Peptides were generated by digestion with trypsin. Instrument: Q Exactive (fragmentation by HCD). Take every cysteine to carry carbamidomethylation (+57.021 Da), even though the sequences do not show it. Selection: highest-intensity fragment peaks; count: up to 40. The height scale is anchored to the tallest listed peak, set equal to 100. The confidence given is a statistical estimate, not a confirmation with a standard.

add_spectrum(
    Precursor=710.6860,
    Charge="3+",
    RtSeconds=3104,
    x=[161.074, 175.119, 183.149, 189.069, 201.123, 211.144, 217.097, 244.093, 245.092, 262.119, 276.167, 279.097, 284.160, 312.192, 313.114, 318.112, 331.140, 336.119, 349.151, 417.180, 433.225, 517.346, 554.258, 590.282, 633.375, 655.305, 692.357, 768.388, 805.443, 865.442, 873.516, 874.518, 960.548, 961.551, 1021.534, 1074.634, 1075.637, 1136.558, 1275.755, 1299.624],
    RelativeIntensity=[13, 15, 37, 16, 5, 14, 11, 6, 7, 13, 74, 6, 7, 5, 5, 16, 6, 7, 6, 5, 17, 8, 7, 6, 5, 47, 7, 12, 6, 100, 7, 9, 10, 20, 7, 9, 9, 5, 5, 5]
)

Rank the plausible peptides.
{"GMEVSTILYDGVPITYDTR": "99%"}

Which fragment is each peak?
y7+ = 865.442; y2+ = 276.167; y5+ = 655.305; internal PI-CO = 183.149; y7++ = 433.225; b2+ = 189.069; b3+ = 318.112; y1+ = 175.119; internal PI = 211.144; a2+ = 161.074; y6+ = 768.388; y9+ = 1021.534; y4+ = 554.258; internal YDG = 336.119; internal YD = 279.097; internal PITYD = 590.282; y10+ = 1136.558; b4+ = 417.180; internal PIT = 312.192; y11+ = 1299.624

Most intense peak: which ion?
Peak m/z 865.442 -> y7+: the last 7 residues (PITYDTR), charge 1+.

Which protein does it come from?
TonB-dependent iron-siderophore receptor (VSAL_I0137, B6EP95), residues 118 to 136.